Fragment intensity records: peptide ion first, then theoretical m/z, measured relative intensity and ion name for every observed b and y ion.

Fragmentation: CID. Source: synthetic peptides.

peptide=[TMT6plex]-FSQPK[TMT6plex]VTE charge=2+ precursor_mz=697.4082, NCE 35
377.239	28	b1
464.271	19	b2
509.293	4	y7^2+
523.824	73	b5^2+
573.358	92	b6^2+
592.329	54	b3
623.882	80	b7^2+
705.434	4	y4
802.487	100	y5
930.546	10	y6
1017.578	45	y7
1046.640	2	b5
1145.708	3	b6

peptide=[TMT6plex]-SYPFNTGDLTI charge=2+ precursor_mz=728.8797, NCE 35
233.150	25	y2
317.202	8	b1
480.266	83	b2
518.282	17	y5
577.318	8	b3
619.330	42	y6
838.430	58	b5
939.477	25	b6
977.494	58	y9
996.499	8	b7
1111.526	50	b8
1224.610	100	b9

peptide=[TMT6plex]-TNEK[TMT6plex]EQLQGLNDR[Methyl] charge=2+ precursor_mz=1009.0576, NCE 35
331.218	4	b1
418.204	2	y3
445.261	7	b2
531.289	11	y4
574.303	21	b3
588.310	16	y5
594.835	4	b6^2+
651.377	12	b7^2+
715.406	28	b8^2+
716.369	16	y6
722.409	36	y10^2+
743.917	25	b9^2+
786.931	18	y11^2+
800.459	27	b10^2+
829.453	17	y7
843.952	19	y12^2+
857.480	32	b11^2+
914.994	97	b12^2+
931.561	60	b4
957.511	34	y8
1060.604	50	b5
1086.554	15	y9
1188.662	28	b6
1301.747	22	b7
1429.805	29	b8
1443.812	22	y10
1486.827	7	b9
1572.854	4	y11
1599.911	10	b10
1686.897	9	y12
1713.954	4	b11
1828.980	100	b12

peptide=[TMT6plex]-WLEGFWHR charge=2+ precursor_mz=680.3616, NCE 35
312.178	5	y2
416.250	35	b1
472.741	2	y7^2+
498.257	9	y3
529.334	32	b2
593.306	21	b7^2+
645.326	6	y4
658.376	100	b3
702.347	96	y5
715.398	12	b4
831.390	37	y6
862.466	49	b5
944.474	55	y7
1048.545	50	b6
1185.604	82	b7

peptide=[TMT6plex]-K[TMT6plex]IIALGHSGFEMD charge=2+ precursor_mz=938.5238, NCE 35
527.873	10	b6^2+
587.428	15	b1
588.771	6	y11^2+
596.403	18	b7^2+
598.218	1	y5
639.919	22	b8^2+
668.429	19	b9^2+
685.250	4	y6
700.512	13	b2
741.964	30	b10^2+
806.485	100	b11^2+
813.596	20	b3
822.309	13	y7
872.005	92	b12^2+
879.330	18	y8
884.633	26	b4
992.414	6	y9
997.717	23	b5
1054.739	14	b6
1063.451	7	y10
1176.535	5	y11
1191.798	10	b7
1278.830	2	b8
1289.620	2	y12

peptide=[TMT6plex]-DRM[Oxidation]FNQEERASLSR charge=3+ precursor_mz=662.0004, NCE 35
345.197	100	b1
409.728	78	y7^2+
501.298	11	b2
533.304	33	y5
648.334	22	b3
668.834	11	y11^2+
742.352	11	y12^2+
820.402	44	y13^2+
905.441	44	b13^2+
1166.546	22	b7

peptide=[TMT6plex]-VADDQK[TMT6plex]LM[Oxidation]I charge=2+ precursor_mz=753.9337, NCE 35
329.239	14	b1
515.303	71	b3
558.327	29	b6^2+
614.869	43	b7^2+
630.330	100	b4
688.386	57	b8^2+
877.538	43	y5
992.565	43	y6
1178.629	14	y8

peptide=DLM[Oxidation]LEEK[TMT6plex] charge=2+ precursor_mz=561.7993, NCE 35
229.118	2	b2
374.226	2	y4^2+
376.154	100	b3
447.744	65	y5^2+
489.238	29	b4
504.286	13	y6^2+
505.318	90	y2
618.280	55	b5
634.361	56	y3
747.323	75	b6
894.480	4	y5

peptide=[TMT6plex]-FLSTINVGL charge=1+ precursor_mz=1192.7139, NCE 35
377.239	3	b1
490.323	7	b2
577.355	7	b3
616.366	1	y6
678.402	16	b4
791.486	30	b5
816.483	2	y8
905.529	58	b6
1004.598	100	b7
1061.619	22	b8

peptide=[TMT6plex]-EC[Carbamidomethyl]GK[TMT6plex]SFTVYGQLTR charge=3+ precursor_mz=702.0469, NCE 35
359.213	14	b1
467.265	14	b4^2+
510.781	23	b5^2+
519.243	9	b2
574.331	23	y5
576.265	5	b3
584.315	36	b6^2+
586.309	9	y10^2+
634.839	59	b7^2+
684.373	100	b8^2+
737.394	27	y6
765.905	59	b9^2+
793.449	18	y12^2+
794.416	27	b10^2+
836.462	23	y7
858.445	95	b11^2+
873.464	68	y13^2+
914.987	36	b12^2+
937.510	50	y8
965.511	41	b13^2+
1084.579	9	y9
1171.611	14	y10

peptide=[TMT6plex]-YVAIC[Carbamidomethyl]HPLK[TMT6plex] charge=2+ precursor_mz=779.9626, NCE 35
376.276	32	y1
393.234	22	b1
442.255	2	y5^2+
487.260	2	b6^2+
489.360	7	y2
492.302	21	b2
498.797	2	y6^2+
534.315	1	y7^2+
535.786	2	b7^2+
563.339	39	b3
583.849	5	y8^2+
586.413	100	y3
676.423	36	b4
723.471	20	y4
836.454	36	b5
883.502	27	y5
973.513	41	b6
996.586	18	y6
1067.623	31	y7
1070.565	1	b7
1166.692	16	y8
1183.650	10	b8